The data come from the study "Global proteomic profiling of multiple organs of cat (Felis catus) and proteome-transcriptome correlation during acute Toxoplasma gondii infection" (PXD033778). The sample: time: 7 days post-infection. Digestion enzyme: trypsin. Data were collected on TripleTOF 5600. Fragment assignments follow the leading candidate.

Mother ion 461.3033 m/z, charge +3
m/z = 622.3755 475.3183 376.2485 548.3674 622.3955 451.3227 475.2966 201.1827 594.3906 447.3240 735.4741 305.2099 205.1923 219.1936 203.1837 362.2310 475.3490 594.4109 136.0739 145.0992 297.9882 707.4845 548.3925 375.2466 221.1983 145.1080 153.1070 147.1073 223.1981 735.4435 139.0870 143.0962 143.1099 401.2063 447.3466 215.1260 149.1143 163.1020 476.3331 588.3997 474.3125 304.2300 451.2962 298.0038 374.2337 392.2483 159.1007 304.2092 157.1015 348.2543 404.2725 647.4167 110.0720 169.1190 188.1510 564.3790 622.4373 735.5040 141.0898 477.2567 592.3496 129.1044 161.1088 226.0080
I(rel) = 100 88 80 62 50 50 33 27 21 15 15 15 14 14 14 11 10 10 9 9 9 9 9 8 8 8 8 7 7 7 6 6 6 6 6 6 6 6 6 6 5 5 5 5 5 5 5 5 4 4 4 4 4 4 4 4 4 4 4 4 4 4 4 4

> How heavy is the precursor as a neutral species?
That works out to 1380.888 Da: (m/z − 1.00728) × 3.

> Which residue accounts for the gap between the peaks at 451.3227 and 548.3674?
With a residue mass of 97.0528, proline (P) matches the gap of 97.0447.

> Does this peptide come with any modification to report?
Yes, an iTRAQ 8-plex tag on the N-terminus and an iTRAQ 8-plex tag on K7.

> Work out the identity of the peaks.
a1+ (348.2543), b1+ (376.2485), a2+ (447.3240), y1+ (451.3227), b2+ (475.3183), y2+ (548.3674), a3+ (594.3906), b3+ (622.3955), b4+ (735.4741)

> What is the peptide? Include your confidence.
1. [+304.2054]-AVFLVPK[+304.2054] [0.98]